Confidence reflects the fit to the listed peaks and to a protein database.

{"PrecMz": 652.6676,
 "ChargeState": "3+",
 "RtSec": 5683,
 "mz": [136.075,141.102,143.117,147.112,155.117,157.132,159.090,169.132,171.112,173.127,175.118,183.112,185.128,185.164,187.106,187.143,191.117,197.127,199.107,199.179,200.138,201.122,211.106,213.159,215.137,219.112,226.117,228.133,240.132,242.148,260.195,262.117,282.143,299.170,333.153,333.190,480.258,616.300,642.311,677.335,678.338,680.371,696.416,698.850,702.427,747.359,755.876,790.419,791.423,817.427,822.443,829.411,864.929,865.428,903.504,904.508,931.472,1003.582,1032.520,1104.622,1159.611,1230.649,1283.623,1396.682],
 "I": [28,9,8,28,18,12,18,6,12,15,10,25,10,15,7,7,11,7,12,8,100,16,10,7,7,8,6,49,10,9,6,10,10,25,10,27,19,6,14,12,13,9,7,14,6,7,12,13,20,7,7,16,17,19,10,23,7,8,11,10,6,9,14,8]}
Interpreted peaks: {"y1 +K": 147.112, "y2 +W": 333.190, "y3 +F": 480.258, "y5 +SI": 680.371, "y6 +H": 817.427, "y7 +N": 931.472, "y8 +T": 1032.520, "y11 +GGH": 1283.623, "y11 2+": 642.311, "y12 2+ +L": 698.850, "y13 2+ +N": 755.876, "y14 2+ +F": 829.411, "y15 2+ +A": 864.929, "b2 +NL": 228.133, "b3 +A": 299.170, "y13-NH3 2+": 747.359, "b2-NH3": 211.106, "b3-NH3": 282.143, "a2": 200.138, "LG-CO internal": 143.117, "LA-CO internal": 157.132, "LG internal": 171.112, "SI-CO internal": 173.127, "SI-H2O internal": 183.112, "LA internal": 185.128, "AF-CO internal": 191.117, "SI internal": 201.122, "AF internal": 219.112, "FN internal": 262.117, "AFN internal": 333.153, "immonium W": 159.090, "y15 2+ isotope": 865.428}
Call: NLAFNLGGHTNHSIFWK
Conf.: 0.99
Not ruled out: -
Mods: none | Mass error: +0.4 ppm | Matched intensity: 63% | Bonds covered: 12 of 16 | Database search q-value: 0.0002 | Precursor neutral mass: 1954.981 Da | Order taken from the database: N1-L2, G7-H9, S13-I14

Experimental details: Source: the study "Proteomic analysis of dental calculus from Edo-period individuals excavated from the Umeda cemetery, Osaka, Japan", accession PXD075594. The sample: organism: Homo sapiens; material: dental calculus (archaeological). The peptides result from digestion with trypsin. Fragmentation was carried out by HCD, with Q Exactive Plus as the instrument.